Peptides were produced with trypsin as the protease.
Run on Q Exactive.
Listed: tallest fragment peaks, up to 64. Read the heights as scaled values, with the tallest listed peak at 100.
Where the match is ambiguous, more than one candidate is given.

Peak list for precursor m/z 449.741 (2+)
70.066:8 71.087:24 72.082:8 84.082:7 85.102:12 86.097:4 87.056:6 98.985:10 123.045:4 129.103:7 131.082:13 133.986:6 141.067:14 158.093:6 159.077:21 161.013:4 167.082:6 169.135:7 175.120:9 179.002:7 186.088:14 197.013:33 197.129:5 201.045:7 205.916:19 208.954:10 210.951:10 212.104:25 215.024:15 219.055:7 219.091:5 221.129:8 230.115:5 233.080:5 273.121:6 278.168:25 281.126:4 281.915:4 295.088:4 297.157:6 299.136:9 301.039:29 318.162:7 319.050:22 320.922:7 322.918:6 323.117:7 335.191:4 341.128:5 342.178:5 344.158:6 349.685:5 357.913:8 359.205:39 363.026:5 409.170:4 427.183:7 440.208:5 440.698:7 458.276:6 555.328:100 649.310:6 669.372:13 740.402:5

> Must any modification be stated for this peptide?
No reportable modification.

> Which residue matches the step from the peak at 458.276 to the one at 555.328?
The two peaks differ by 97.052; this matches proline (P), residue mass 97.053.

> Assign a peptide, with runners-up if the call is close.
ASANPVPSR (99%)

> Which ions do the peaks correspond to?
555.328: y5
359.205: y3
278.168: y5(2+)
212.104: b3-H2O
159.077: b2
186.088: internal AN
141.067: b2-H2O
131.082: a2
669.372: y6
175.120: y1
72.082: imm(V)
221.129: y4-NH3(2+)
70.066: imm(P)
169.135: internal PV-CO
158.093: y1-NH3
87.056: imm(N)
273.121: internal SAN
344.158: b4
458.276: y4
197.129: internal PV
740.402: y7
342.178: y3-NH3
230.115: b3
335.191: y6(2+)